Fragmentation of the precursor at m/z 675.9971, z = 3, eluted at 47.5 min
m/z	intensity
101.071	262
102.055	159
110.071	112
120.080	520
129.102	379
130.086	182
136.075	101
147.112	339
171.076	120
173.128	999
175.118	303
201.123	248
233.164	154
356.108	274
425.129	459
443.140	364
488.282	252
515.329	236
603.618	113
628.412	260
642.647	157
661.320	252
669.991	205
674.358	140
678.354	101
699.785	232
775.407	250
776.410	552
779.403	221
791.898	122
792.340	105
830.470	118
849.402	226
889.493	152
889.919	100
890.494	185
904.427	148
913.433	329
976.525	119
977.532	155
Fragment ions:
mz,ion
101.071,Q immonium
173.128,a2
175.118,y1
201.123,b2
515.329,y5
628.412,y6
669.991,precursor-H2O^3
830.470,y8
849.402,y16^2
904.427,y17-H2O^2
913.433,y17^2
Candidate: TVQDALSSVQESDIAVVAR and a calcium ion in place of two protons (+37.947 Da), position not fixed by the fragments
Conf.: weak, 40%
Neutral mass: 2024.969 Da

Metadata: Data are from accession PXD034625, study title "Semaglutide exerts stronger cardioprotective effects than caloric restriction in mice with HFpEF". Source species: Mus musculus. The sample: material: blood plasma. Proteolytic enzyme: trypsin. The method of fragmentation was HCD.